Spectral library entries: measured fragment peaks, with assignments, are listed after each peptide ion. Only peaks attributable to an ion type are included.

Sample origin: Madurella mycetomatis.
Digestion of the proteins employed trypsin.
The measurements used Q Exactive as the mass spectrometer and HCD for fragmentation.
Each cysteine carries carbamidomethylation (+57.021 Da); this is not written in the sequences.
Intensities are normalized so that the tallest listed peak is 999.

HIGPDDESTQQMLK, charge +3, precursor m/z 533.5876
147.113	361	y1
155.082	86	internal GP
213.087	83	internal PD
217.083	64	internal ES
223.155	999	a2
230.113	134	internal TQ
251.150	679	b2
257.125	159	internal QQ
260.105	62	internal QM
260.197	245	y2
270.107	81	internal GPD
290.161	243	b3-H2O
308.169	253	b3
328.115	104	internal PDD
385.135	131	internal GPDD
391.238	162	y3
489.211	88	internal TQQM
502.274	150	y4-NH3
519.300	107	y4
520.255	216	b5
617.263	131	b6-H2O
630.332	148	y5-NH3
635.277	511	b6
647.356	102	y5
736.323	80	a7
748.399	211	y6
764.318	209	b7
835.430	194	y7
Reliability: 99%